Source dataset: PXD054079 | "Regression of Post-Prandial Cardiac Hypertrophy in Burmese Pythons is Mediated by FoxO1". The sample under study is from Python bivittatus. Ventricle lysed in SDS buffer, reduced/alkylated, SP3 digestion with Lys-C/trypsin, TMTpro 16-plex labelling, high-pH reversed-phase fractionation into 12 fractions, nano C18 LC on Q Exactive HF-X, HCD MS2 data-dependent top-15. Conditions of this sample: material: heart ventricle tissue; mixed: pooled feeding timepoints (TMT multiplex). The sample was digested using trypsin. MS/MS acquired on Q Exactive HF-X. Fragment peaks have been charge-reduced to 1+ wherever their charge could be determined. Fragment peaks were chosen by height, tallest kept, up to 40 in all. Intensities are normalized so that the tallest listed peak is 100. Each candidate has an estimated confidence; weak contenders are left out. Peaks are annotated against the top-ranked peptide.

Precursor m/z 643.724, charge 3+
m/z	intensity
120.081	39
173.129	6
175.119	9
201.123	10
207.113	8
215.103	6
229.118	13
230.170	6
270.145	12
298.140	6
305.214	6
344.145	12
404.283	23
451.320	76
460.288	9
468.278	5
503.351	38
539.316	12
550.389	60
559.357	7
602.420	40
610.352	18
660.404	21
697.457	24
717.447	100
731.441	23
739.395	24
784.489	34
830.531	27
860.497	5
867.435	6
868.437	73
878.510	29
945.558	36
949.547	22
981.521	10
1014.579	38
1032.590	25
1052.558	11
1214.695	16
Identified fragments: 120.08: imm. F; 173.13: int(SL-CO); 201.12: int(SL); 215.10: int(VD); 229.12: int(DL); 305.21: tag ion; 344.15: int(DLD); 404.28: b1; 451.32: y1; 503.35: b2; 550.39: y2; 602.42: b3; 697.46: y3; 717.45: b4; 784.49: y4; 830.53: b5; 945.56: b6; 1014.58: b7-H2O; 1032.59: b7; 1214.70: b9-H2O
Shortlist:
#1 (tmtpro)-VVVDLDSLSFVK(tmtpro) (secure)
Elemental formula: C77[13C]14H151N15[15N]4O25; Intensity explained: 67%; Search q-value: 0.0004; Organism: Python bivittatus; Neutral mass: 1928.150 Da